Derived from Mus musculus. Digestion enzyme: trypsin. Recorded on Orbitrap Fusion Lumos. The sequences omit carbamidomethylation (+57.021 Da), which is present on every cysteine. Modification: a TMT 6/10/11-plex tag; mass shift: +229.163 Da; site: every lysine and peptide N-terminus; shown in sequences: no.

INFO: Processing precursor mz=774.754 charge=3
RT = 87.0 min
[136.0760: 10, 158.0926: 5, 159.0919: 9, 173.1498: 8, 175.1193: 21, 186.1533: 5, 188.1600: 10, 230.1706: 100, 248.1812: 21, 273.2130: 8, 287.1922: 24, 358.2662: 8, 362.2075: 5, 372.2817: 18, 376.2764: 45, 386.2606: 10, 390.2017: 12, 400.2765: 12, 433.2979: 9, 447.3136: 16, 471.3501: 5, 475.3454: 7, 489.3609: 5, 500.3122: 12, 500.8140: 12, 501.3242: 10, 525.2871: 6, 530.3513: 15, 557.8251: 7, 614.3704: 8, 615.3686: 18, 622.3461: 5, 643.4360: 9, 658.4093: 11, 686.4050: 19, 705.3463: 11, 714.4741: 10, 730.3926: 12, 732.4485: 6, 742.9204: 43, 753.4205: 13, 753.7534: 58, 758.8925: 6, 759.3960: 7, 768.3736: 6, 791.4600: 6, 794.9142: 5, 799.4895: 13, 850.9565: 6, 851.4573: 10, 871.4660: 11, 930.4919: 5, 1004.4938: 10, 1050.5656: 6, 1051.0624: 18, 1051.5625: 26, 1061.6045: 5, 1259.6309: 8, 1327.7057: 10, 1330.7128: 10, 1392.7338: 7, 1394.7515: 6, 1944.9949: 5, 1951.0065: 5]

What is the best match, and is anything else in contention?
GITNALSEEDREALM(+15.99)AK
ID confidence: 99%
Not ruled out: none in contention

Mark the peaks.
ion	m/z
y1	376.28
y2	447.31
b1	287.19
b2	400.28
b3	501.32
b4	615.37
b5	686.41
b6	799.49
b10	1259.63
y1-H2O	358.27
y3-CH4SO	530.35
y4-CH4SO	643.44
y5-CH4SO	714.47
a2	372.28
a5	658.41
precursor-CH4SO+++	753.42
cleaved tag	230.17

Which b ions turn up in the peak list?
b1, b2, b3, b4, b5, b6 and b10.

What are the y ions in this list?
y1 and y2.

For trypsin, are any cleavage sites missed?
Yes; the enzyme missed 1, after R11.

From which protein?
Bifunctional glutamate/proline--tRNA ligase (Eprs1, Q8CGC7), residues 1310 to 1326.